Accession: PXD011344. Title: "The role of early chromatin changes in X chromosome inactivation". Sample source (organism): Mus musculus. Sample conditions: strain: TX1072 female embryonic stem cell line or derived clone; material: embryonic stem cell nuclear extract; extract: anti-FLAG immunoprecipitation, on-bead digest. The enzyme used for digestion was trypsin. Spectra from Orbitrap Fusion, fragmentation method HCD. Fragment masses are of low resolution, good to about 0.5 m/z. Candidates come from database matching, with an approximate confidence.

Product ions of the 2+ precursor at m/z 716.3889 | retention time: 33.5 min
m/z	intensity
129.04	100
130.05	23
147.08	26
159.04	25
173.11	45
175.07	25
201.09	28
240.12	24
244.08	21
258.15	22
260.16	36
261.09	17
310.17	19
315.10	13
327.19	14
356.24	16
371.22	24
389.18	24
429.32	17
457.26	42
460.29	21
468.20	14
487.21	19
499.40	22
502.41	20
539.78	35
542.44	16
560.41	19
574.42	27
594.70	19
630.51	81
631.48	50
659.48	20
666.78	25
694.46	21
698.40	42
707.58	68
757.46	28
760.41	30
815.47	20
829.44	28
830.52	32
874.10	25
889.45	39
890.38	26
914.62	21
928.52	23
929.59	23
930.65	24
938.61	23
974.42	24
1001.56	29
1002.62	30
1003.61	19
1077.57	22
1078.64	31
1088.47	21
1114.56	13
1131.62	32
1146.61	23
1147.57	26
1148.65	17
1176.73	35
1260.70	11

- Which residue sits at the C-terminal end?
  Arginine, symbol R.

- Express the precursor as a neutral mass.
  The expression (m/z − 1.00728) × 2 evaluates to 1430.763 Da.

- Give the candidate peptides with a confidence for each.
  TAKELEEEITLR [confident]

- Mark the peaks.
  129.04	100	?
130.05	23	?
147.08	26	?
159.04	25	?
173.11	45	b2+
175.07	25	y1+
201.09	28	?
240.12	24	?
244.08	21	?
258.15	22	?
260.16	36	?
261.09	17	?
310.17	19	?
315.10	13	?
327.19	14	?
356.24	16	?
371.22	24	y3-H2O+
389.18	24	y3+
429.32	17	?
457.26	42	?
460.29	21	?
468.20	14	?
487.21	19	?
499.40	22	?
502.41	20	y4+
539.78	35	?
542.44	16	?
560.41	19	?
574.42	27	?
594.70	19	?
630.51	81	y10++
631.48	50	?
659.48	20	?
666.78	25	?
694.46	21	?
698.40	42	?
707.58	68	precursor-H2O++
757.46	28	?
760.41	30	y6+
815.47	20	?
829.44	28	?
830.52	32	?
874.10	25	?
889.45	39	y7+
890.38	26	y7+ 13C
914.62	21	?
928.52	23	?
929.59	23	?
930.65	24	?
938.61	23	?
974.42	24	?
1001.56	29	?
1002.62	30	y8+
1003.61	19	y8+ 13C
1077.57	22	?
1078.64	31	?
1088.47	21	?
1114.56	13	y9-NH3+
1131.62	32	y9+
1146.61	23	?
1147.57	26	?
1148.65	17	?
1176.73	35	?
1260.70	11	?

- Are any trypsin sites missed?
  It contains 1, located after K3.